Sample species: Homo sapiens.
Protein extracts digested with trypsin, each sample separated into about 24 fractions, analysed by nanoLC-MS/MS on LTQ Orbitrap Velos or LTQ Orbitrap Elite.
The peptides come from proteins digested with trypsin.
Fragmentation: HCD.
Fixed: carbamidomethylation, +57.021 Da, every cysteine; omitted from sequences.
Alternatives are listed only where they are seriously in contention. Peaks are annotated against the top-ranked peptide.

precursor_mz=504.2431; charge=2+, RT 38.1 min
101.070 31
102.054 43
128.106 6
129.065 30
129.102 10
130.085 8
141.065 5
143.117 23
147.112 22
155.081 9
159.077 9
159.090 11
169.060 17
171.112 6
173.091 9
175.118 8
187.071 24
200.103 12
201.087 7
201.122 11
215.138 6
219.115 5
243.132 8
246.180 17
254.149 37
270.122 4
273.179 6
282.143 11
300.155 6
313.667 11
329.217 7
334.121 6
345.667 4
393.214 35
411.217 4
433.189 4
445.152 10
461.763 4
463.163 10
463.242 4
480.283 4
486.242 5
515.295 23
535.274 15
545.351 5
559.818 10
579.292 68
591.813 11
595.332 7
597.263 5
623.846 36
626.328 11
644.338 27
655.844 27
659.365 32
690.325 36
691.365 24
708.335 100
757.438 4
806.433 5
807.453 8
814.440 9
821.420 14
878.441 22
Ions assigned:
147.112  y1
246.180  y2
393.214  y3
579.292  y4
708.335  y5
821.420  y6
411.217  y6++
878.441  y7
187.071  b2
300.155  b3
129.102  y1-H2O
130.085  y1-NH3
329.217  y3-CH4SO
515.295  y4-CH4SO
644.338  y5-CH4SO
690.325  y5-H2O
345.667  y5-H2O++
814.440  y7-CH4SO
169.060  b2-H2O
282.143  b3-H2O
597.263  b5-H2O
102.054  a1
159.077  a2
143.117  internal GI-CO
171.112  internal GI
215.138  internal IE-CO
243.132  internal IE
334.121  internal WM(ox)
433.189  internal WM(ox)V
445.152  internal EWM(ox)-H2O
463.163  internal EWM(ox)
159.090  Imm-W
Candidates:
#1 EGIEWM(ox)VK, probability 90%
PTMs: oxidation on M6
Formula: C45H70N10O14S
Monoisotopic mass: 1006.4794 Da
Protein: ADP-ribosylation factor-related protein 1 (ARFRP1, Q13795)
Residues the ladder does not order: none